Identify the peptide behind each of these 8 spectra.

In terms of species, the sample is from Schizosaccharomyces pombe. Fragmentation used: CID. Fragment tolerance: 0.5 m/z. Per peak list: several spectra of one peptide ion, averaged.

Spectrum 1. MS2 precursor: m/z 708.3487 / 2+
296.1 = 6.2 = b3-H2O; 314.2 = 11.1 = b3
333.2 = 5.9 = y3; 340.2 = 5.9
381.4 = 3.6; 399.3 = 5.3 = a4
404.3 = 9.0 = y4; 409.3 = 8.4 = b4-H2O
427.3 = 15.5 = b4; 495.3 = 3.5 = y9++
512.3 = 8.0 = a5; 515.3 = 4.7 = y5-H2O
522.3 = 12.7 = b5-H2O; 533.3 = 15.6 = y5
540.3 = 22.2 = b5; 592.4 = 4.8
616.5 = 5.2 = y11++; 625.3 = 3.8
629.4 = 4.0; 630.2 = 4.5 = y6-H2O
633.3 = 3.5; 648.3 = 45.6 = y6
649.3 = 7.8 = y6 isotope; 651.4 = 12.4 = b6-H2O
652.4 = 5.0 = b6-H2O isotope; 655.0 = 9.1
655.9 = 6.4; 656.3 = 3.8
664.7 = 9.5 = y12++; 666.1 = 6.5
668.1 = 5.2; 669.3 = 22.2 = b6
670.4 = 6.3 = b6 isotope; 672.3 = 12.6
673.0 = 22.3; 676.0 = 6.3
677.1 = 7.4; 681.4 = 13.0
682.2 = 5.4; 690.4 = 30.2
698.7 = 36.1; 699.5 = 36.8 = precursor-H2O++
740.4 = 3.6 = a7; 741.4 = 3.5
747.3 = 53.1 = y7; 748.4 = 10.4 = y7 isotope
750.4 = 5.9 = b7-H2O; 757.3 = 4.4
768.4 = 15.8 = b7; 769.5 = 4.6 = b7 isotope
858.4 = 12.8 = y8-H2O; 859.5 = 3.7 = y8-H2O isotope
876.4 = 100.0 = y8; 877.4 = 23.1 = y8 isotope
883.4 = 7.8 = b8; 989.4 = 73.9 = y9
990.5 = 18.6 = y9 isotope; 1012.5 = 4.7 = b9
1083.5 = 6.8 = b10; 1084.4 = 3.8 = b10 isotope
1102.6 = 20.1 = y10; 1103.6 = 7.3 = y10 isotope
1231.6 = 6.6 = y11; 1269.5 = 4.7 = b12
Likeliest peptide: SPELLEVDEAGEK 99%
PTMs: none | Protein match: La protein homolog (sla1, P87058) | Location: 124-136 | Organism: Schizosaccharomyces pombe

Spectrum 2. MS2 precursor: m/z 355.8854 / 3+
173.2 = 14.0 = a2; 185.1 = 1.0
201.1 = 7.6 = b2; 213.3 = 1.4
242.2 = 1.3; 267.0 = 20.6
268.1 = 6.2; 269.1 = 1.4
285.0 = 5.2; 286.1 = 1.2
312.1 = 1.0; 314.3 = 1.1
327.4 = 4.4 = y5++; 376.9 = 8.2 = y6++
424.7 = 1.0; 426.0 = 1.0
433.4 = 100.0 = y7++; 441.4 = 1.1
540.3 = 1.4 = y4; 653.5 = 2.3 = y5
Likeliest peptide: SLLVLVEHR 99%
PTMs: none | Protein match: GTPase-GDP dissociation stimulator arz1 (arz1, O60077) | Location: 484-492 | Organism: Schizosaccharomyces pombe

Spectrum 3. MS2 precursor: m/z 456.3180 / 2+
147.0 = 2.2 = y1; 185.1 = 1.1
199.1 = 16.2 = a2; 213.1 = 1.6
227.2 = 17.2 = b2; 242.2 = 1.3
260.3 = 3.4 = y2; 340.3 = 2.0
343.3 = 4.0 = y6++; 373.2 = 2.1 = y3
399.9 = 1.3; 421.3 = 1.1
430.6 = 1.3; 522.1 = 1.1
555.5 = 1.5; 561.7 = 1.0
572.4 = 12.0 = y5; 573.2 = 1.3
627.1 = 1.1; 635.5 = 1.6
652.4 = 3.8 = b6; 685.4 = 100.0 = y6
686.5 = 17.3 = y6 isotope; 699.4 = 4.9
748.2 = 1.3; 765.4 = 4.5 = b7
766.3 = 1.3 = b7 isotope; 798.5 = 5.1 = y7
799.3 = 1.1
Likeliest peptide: LLLQALLK 99%
PTMs: none | Protein match: Ran GTPase-activating protein 1 (rna1, P41391) | Location: 85-92 | Organism: Schizosaccharomyces pombe

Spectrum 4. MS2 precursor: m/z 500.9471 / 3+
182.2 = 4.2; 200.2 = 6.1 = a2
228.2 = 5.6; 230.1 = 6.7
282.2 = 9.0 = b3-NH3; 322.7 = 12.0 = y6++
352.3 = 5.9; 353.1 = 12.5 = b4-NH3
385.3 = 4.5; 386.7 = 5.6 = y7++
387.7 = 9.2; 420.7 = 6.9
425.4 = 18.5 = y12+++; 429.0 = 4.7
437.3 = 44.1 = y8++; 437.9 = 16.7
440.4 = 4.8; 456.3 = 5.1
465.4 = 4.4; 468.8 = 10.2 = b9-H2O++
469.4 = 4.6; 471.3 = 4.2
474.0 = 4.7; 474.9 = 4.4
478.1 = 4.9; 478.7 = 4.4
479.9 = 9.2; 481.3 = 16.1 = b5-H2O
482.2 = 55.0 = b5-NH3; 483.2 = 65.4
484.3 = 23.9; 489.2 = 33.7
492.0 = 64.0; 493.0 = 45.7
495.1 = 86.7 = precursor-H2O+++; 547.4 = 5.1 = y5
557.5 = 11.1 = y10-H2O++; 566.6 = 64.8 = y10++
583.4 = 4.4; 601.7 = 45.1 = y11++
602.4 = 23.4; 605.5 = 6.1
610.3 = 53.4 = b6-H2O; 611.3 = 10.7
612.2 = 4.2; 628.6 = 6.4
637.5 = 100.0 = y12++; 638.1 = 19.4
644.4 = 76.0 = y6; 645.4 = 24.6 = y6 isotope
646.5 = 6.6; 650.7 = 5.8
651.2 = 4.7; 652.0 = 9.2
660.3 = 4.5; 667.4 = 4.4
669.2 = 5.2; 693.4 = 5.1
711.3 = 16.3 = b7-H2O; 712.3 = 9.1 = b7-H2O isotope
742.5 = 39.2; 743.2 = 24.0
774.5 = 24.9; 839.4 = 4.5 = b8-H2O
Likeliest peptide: QVAAEETKPTTVVK 99%
PTMs: none | Protein match: LETM1 domain-containing protein mdm28, mitochondrial (mdm28, O13920) | Location: 89-102 | Organism: Schizosaccharomyces pombe

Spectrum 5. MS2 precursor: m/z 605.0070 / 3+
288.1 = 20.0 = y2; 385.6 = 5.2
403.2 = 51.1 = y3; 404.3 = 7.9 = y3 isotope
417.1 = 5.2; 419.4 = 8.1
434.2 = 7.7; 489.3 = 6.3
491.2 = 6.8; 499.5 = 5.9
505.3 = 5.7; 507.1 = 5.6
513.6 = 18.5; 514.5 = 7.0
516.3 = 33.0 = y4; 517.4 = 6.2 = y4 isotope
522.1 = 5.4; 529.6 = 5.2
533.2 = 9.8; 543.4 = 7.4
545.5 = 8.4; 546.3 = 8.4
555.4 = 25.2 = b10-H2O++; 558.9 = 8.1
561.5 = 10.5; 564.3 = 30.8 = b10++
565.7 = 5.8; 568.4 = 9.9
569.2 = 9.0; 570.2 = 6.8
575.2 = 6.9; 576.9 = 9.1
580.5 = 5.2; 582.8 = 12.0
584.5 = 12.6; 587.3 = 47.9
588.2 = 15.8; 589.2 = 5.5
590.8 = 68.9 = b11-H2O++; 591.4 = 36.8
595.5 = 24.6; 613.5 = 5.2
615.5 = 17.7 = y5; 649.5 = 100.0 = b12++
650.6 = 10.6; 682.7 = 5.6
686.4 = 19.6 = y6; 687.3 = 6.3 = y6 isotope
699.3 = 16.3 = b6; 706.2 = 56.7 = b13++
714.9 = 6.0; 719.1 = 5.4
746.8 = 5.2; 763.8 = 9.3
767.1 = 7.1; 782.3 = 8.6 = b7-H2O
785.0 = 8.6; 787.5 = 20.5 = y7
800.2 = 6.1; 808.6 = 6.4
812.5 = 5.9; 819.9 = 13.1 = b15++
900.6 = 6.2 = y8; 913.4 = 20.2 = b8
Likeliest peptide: LNQDEVTIITAVLDLR 99%
PTMs: none | Protein match: Uncharacterized protein C4B3.03c (SPCC4B3.03c, Q9USJ3) | Location: 237-252 | Organism: Schizosaccharomyces pombe

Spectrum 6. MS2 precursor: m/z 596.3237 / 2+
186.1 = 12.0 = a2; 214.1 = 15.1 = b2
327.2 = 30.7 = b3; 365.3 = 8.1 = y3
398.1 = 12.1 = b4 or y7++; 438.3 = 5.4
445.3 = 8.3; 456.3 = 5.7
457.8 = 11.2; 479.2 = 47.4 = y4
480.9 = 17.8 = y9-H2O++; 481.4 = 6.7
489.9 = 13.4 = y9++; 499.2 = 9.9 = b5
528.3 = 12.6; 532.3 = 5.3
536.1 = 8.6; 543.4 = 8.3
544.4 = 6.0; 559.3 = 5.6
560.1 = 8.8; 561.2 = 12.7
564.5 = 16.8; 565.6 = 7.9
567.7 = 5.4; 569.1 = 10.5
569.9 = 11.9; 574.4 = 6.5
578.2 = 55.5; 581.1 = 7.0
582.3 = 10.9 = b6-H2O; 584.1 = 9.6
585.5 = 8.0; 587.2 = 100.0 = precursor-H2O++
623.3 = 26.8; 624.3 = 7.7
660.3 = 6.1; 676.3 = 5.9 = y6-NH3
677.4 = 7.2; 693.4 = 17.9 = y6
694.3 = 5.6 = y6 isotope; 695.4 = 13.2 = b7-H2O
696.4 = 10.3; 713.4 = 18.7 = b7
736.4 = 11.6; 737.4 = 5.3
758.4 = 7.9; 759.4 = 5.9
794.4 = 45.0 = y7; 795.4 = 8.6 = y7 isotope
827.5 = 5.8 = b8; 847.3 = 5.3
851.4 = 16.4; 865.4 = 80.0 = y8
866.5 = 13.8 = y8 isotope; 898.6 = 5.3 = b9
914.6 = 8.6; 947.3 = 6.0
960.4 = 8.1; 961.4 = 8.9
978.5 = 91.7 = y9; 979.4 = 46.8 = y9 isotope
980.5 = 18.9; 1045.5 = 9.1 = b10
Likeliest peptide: NVIATTLNAM(+15.99)K 99%
PTMs: oxidation on M10 | Protein match: Ribosome biogenesis protein rlp24 (rlp24, Q10353) | Location: 85-95 | Organism: Schizosaccharomyces pombe

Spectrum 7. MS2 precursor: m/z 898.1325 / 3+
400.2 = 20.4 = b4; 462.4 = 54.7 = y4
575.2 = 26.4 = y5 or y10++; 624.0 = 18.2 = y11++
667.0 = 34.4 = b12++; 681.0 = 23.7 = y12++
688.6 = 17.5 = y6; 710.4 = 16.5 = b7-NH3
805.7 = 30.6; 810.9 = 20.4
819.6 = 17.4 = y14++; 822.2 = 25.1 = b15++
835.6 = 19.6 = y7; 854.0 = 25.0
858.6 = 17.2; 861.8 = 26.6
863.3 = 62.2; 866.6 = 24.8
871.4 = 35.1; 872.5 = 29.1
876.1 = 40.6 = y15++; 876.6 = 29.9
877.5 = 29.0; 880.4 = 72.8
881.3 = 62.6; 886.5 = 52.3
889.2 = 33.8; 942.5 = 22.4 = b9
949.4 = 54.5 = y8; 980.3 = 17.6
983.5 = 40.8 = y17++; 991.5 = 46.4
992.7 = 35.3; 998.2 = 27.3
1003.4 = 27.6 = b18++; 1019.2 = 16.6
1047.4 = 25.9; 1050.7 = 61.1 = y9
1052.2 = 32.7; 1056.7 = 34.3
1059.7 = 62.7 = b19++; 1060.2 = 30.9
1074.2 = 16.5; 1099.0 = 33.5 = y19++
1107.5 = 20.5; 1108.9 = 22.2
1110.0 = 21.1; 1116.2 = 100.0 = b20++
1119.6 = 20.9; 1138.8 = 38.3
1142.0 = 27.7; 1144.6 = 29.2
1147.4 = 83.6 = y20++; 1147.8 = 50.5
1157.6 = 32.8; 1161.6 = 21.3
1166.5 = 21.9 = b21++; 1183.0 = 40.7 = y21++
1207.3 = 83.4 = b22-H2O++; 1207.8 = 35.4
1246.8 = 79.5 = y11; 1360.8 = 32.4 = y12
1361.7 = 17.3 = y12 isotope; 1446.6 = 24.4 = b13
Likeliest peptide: QSIAPETSQLNYNPVTNFIITVDK 99%
PTMs: none | Protein match: ER membrane protein complex subunit 1 (emc1, O13981) | Location: 76-99 | Organism: Schizosaccharomyces pombe

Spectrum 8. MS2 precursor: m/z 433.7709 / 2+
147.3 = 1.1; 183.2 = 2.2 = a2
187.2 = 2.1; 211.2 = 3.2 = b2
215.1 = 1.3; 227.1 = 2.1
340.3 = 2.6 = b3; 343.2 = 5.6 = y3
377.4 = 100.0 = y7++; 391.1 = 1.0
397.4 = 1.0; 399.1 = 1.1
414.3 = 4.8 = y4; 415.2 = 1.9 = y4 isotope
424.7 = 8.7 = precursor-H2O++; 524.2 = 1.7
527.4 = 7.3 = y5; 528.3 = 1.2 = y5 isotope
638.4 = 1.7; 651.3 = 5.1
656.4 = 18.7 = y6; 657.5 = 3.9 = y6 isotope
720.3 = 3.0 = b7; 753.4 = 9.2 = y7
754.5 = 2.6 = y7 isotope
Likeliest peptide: LPELAPVK 99%
PTMs: none | Protein match: Eukaryotic translation initiation factor 3 subunit D (moe1, O94236) | Location: 7-14 | Organism: Schizosaccharomyces pombe